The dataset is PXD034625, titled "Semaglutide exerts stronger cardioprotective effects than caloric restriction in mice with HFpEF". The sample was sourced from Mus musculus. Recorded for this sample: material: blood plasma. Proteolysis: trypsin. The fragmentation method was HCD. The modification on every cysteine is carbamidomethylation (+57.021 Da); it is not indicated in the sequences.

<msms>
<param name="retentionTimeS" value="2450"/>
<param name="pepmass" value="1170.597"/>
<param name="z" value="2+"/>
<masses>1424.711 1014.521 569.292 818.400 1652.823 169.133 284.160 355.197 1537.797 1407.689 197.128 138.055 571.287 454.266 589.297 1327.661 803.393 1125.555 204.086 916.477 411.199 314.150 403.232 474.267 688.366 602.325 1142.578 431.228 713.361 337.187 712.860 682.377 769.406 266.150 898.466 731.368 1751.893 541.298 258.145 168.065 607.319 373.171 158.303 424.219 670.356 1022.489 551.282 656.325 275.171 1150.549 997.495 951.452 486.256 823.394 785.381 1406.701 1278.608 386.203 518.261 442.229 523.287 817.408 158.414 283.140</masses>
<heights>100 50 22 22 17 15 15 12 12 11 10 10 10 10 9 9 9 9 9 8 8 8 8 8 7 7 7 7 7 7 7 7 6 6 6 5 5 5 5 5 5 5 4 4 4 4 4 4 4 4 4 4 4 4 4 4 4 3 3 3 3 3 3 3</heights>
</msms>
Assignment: FSPVSAVDLPGQQPVSEQAQQK (99%)
Modifications: none | Formula: C102H162N28O35 | Calculated monoisotopic mass: 2339.1757 Da | Explained intensity: 84% | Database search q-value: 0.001 | Organism: Mus musculus | Precursor neutral mass: 2339.179 Da | Specificity: one end was not made by the enzyme
Annotation: 1424.711: y(13)+, 1014.521: y(9)+, 569.292: internal PVSAVD, 818.400: y(7)+, 1652.823: y(15)+, 169.133: internal PV-CO, 284.160: internal SPV, 355.197: internal PVSA, 1537.797: y(14)+, 1407.689: y(13)-NH3+, 197.128: internal PV, 571.287: b(6)-H2O+, 454.266: internal PVSAV, 589.297: b(6)+, 1327.661: y(12)+, 803.393: b(8)+, 1125.555: y(10)-NH3+, 916.477: b(9)+, 411.199: internal PGQQ, 314.150: b(3)-H2O+, 403.232: y(3)+, 474.267: y(4)+, 688.366: b(7)+, 602.325: y(5)+, 1142.578: y(10)+, 431.228: b(4)+, 713.361: y(6)-H2O+, 712.860: y(13)++, 769.406: y(14)++, 266.150: internal SPV-H2O, 898.466: b(9)-H2O+, 731.368: y(6)+, 1751.893: y(16)+, 258.145: y(2)-NH3+, 607.319: internal PGQQPV, 373.171: internal SAVD, 670.356: b(7)-H2O+, 275.171: y(2)+, 997.495: y(9)-NH3+, 785.381: b(8)-H2O+, 1406.701: b(14)-NH3+, 386.203: y(3)-NH3+, 518.261: b(5)+, 283.140: internal PGQ